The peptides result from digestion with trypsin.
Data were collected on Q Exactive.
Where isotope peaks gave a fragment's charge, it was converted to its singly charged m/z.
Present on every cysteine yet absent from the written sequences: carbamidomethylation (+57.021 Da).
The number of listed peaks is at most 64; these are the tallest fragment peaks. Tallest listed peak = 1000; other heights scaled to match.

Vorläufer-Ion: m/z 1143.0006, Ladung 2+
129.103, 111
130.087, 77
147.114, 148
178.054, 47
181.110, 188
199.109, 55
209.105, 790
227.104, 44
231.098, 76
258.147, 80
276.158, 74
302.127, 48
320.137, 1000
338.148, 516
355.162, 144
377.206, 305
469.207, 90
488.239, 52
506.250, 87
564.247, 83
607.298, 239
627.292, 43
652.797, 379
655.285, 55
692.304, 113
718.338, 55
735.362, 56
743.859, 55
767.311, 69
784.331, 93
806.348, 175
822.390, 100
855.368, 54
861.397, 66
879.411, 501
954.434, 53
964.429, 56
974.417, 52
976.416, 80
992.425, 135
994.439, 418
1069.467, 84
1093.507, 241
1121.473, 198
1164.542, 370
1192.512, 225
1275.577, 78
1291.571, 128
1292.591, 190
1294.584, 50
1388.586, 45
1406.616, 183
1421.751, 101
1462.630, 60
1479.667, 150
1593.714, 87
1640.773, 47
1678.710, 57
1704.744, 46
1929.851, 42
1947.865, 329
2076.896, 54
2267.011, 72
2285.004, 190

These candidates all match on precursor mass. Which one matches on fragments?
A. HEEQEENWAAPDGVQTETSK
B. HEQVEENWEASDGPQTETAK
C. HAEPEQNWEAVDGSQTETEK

C (HAEPEQNWEAVDGSQTETEK). Tally of matched b and y ions: 1 for A, 1 for B and 27 for C.

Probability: 99%
Interpreted peaks: [(129.103, "y1-H2O"), (130.087, "y1-NH3"), (147.114, "y1"), (181.110, "a2"), (199.109, "internal EP-CO"), (209.105, "b2"), (227.104, "internal EP"), (231.098, "internal TE"), (258.147, "y2-H2O"), (276.158, "y2"), (320.137, "b3-H2O"), (338.148, "b3"), (355.162, "internal PEQ"), (377.206, "y3"), (469.207, "internal PEQN"), (488.239, "y4-H2O"), (506.250, "y4"), (564.247, "b5"), (607.298, "y5"), (655.285, "internal PEQNW"), (692.304, "b6"), (718.338, "y6-NH3"), (735.362, "y6"), (767.311, "b14-NH3++"), (784.331, "internal PEQNWE"), (806.348, "b7"), (822.390, "y7"), (861.397, "y15++"), (879.411, "y8"), (964.429, "a8"), (974.417, "b8-H2O"), (976.416, "y9-H2O"), (992.425, "b8"), (994.439, "y9"), (1093.507, "y10"), (1121.473, "b9"), (1164.542, "y11"), (1192.512, "b10"), (1275.577, "y12-H2O"), (1291.571, "b11"), (1388.586, "b12-H2O"), (1406.616, "b12"), (1462.630, "y13-NH3"), (1479.667, "y13"), (1593.714, "y14"), (1678.710, "b15"), (1704.744, "y15-NH3"), (1929.851, "y17-H2O"), (1947.865, "y17"), (2076.896, "y18"), (2285.004, "prec")]